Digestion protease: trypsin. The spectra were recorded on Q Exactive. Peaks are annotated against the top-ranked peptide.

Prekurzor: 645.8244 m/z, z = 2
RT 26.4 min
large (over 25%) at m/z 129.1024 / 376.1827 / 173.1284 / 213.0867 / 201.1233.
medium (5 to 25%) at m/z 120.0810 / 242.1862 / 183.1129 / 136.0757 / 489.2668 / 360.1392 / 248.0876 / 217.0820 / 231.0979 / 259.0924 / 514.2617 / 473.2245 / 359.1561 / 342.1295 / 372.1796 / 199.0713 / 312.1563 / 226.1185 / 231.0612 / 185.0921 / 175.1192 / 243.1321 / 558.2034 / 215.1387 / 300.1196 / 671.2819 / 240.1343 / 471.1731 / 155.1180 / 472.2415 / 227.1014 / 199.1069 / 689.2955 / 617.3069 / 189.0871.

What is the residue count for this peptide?
The peptide has 11 residues.

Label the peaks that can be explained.
173.13 (a(2)) | 183.11 (b(2)-H2O) | 201.12 (b(2)) | 231.06 (y(2)-NH3) | 248.09 (y(2)) | 312.16 (b(3)-H2O) | 342.13 (int(ETE-H2O)) | 359.16 (y(3)-NH3) | 360.14 (int(ETE)) | 376.18 (y(3)) | 472.24 (y(4)-NH3) | 473.22 (int(TEEI)) | 489.27 (y(4)) | 671.28 (b(6)-H2O) | 689.30 (b(6))

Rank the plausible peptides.
- LSETEEILKND 0.99

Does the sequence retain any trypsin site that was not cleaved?
Missed cleavages: 1; C-terminal to K9.